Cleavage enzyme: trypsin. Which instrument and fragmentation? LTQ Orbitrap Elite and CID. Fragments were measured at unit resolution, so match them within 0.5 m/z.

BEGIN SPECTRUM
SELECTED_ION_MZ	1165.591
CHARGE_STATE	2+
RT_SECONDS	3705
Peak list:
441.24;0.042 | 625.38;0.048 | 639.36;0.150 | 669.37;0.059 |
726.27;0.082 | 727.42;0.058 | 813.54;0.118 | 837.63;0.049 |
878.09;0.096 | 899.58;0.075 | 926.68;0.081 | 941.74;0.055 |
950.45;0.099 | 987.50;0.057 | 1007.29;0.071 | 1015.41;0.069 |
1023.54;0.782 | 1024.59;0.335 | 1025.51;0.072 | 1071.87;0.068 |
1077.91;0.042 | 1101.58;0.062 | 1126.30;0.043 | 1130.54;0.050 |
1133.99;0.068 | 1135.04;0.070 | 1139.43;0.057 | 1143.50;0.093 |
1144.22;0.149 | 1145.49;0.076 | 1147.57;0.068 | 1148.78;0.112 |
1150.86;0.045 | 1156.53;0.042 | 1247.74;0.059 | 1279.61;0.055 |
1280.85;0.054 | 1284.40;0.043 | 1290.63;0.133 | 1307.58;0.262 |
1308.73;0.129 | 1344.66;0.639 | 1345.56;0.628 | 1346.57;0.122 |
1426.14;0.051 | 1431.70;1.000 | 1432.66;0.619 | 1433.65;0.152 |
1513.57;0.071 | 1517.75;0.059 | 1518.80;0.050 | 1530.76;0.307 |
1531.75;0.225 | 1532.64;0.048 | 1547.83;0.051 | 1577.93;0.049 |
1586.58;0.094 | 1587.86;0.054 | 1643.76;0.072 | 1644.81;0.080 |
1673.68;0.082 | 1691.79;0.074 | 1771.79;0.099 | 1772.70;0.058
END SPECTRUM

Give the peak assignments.
m/z 1431.70: y13
m/z 1023.54: y9
m/z 1344.66: y12
m/z 1345.56: y12 13C
m/z 1432.66: y13 13C
m/z 1024.59: y9 13C
m/z 1530.76: y14
m/z 1307.58: b12
m/z 1531.75: y14 13C
m/z 639.36: y5
m/z 1290.63: b12-NH3
m/z 1308.73: b12 13C
m/z 813.54: y7 or y15-H2O^2
m/z 950.45: y17^2
m/z 1771.79: y16 or b17-NH3
m/z 1143.50: y10-NH3
m/z 1673.68: b16-H2O
m/z 726.27: y6
m/z 926.68: y8
m/z 1644.81: y15 13C
m/z 899.58: b8
m/z 1691.79: b16
m/z 1643.76: y15
m/z 1007.29: y18^2
m/z 1517.75: b14
m/z 1247.74: y11
m/z 669.37: b6-H2O
m/z 1279.61: a12
m/z 1587.86: b15-NH3
m/z 1518.80: b14 13C
m/z 1156.53: parent-H2O^2

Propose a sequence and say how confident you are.
TSELQQLVSPSHPLSSPGYFR (confidence 99%)

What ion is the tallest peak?
The ion observed at m/z 1431.70 is y13. It represents the last 13 residues (SPSHPLSSPGYFR), charge 1+.

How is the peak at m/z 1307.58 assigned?
What appears at m/z 1307.58 is b12, namely the first 12 residues (TSELQQLVSPSH), charge 1+.

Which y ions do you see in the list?
y5, y6, y8, y9, y11, y12, y13, y14, y15, y17 and y18.

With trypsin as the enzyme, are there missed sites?
There are none.